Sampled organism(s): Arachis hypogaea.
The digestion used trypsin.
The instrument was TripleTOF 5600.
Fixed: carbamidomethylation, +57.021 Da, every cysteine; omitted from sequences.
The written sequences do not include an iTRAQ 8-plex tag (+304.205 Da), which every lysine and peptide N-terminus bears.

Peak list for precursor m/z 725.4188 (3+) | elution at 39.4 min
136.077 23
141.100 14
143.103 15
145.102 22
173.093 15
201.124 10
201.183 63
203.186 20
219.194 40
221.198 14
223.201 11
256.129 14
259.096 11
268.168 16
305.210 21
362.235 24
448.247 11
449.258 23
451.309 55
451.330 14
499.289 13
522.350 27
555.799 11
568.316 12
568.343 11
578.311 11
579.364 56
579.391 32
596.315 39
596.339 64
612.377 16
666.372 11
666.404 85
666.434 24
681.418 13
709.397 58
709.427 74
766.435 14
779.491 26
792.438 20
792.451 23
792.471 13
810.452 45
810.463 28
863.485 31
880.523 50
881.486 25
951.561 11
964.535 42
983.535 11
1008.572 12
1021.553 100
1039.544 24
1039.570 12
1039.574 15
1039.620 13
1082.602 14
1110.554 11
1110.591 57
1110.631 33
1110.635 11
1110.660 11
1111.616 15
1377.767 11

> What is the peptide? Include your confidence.
GSFITATGALATLSGAK
Assignment confidence: 0.99

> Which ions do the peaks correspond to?
* 305.210 = intact tag
* 362.235 = b1
* 449.258 = b2
* 451.309 = y1
* 522.350 = y2
* 568.343 = y9^2+
* 578.311 = b3-18
* 579.364 = y3
* 596.339 = b3
* 666.404 = y4
* 681.418 = a4
* 709.427 = b4
* 779.491 = y5
* 792.451 = b5-18
* 810.463 = b5
* 863.485 = b6-18
* 880.523 = y6
* 881.486 = b6
* 951.561 = y7
* 964.535 = b7-18
* 1021.553 = b8-18
* 1039.574 = b8
* 1082.602 = a9
* 1110.591 = b9
* 1377.767 = b12-18

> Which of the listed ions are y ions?
y1, y2, y3, y4, y5, y6, y7 and y9.